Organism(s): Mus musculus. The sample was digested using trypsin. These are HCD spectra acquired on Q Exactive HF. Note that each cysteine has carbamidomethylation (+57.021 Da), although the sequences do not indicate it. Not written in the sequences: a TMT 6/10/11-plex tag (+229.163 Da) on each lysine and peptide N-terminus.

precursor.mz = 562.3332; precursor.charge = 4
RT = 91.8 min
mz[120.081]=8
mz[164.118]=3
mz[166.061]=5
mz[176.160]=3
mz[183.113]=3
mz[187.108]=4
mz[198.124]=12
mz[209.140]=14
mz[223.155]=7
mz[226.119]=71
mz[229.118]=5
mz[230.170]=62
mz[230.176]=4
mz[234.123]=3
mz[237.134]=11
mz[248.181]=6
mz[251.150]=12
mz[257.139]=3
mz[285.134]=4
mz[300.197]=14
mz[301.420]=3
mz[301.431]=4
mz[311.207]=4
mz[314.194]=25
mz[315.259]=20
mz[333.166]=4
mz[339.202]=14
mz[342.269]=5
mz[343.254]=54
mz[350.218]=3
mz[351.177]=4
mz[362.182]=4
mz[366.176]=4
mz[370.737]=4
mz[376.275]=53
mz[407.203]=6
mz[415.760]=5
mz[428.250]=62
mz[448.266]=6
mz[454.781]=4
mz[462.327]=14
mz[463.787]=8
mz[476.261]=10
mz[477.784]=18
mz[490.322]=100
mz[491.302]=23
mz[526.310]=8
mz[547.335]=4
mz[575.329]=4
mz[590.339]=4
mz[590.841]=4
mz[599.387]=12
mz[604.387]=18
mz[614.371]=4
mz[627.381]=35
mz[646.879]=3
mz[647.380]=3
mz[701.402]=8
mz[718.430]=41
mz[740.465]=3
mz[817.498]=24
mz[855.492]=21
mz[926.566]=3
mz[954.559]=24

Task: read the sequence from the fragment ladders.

Precursor m/z 562.3332, charge 4+, neutral mass 2245.304 Da.

In the y series, reading runs from the C-terminus and begins at water plus a proton (19.018):
y1 376.275: +357.257 = K(+229.16)
y2 491.302: +115.027 = D
y3 604.387: +113.085 = L/I
y4 718.430: +114.043 = N
y5 817.498: +99.068 = V
Step from the final y ion to the whole peptide (MH+): 1428.81 = an open gap

Reading the b ions from the N-terminus, with a proton (1.007) as the start:
b1 343.254: +342.247 = L/I with the terminal +229.16
b2 490.322: +147.068 = F
b3 627.381: +137.059 = H
b4 740.465: +113.084 = L/I
b5 855.492: +115.027 = D
b6 954.559: +99.067 = V

Between the cleavages of b 954.559 and y 817.498, by the precursor mass: 475.26 = an open gap

Reading, N- to C-terminus: LFHLDV<475.26>VNLDK (unresolved stretches are given as masses). L stands for leucine or isoleucine, which have the same mass.

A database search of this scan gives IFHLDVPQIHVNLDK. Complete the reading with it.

The gap of 475.26 is PQIH, calculated 475.254.
The peptide's calculated mass is 2245.299 Da.

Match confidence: 99%
Identified fragments:
120.081 imm. F
198.124 PQ-CO internal
209.140 HV-CO internal
223.155 HL-CO internal
226.119 PQ internal
229.118 LD internal
230.170 cleaved tag
237.134 HV internal
251.150 HL internal
257.139 FH-CO internal
285.134 FH internal
314.194 b3++
315.259 a1
339.202 PQI internal
343.254 b1
350.218 IHV internal
351.177 HVN internal
366.176 HLD internal
370.737 b4++
376.275 y1
428.250 b5++
462.327 a2
476.261 PQIH internal
477.784 b6++
490.322 b2
491.302 y2
526.310 b7++
575.329 PQIHV internal
590.339 b8++
590.841 b8++ isotope
599.387 a3
604.387 y3
627.381 b3
646.879 b9++
647.380 b9++ isotope
701.402 y4-NH3
718.430 y4
740.465 b4
817.498 y5
855.492 b5
926.566 a6
954.559 b6